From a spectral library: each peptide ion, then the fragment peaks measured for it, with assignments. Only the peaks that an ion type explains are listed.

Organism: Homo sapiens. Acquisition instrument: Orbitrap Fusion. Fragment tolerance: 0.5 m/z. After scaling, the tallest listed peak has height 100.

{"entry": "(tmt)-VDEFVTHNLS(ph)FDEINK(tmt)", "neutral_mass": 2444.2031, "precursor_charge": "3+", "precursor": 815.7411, "peaks": [[376.2, 34, "y1"], [490.2, 83, "y2"], [529.4, 47, "b7^2"], [586.1, 62, "b8^2"], [603.3, 40, "y3"], [643.0, 100, "b9^2"], [677.6, 92, "b10-H3PO4^2"], [732.4, 73, "y4"], [733.5, 28, "y4 iso1"], [765.3, 28, "y11-H3PO4^2"], [799.9, 50, "b11^2"], [847.4, 48, "y5"], [848.5, 27, "y5 iso1"], [857.5, 47, "b12^2"], [873.1, 88, "b13-H3PO4^2"], [920.3, 34, "b6"], [978.8, 60, "b14^2"], [994.4, 37, "y6"], [1063.4, 30, "y7-H3PO4"]]}
How sure: firm, 99%

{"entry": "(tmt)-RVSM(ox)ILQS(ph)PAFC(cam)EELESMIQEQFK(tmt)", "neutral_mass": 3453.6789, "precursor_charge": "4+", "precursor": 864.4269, "peaks": [[376.2, 100, "y1"], [523.2, 89, "y2"], [620.3, 27, "b9-H3PO4^2 or y8^2"], [651.3, 74, "y3"], [704.7, 57, "b10^2"], [780.3, 56, "y4"], [858.5, 81, "b12^2"], [908.4, 61, "y5"], [909.6, 31, "y5 iso1"], [923.2, 28, "b13^2"]]}
How sure: good, 85%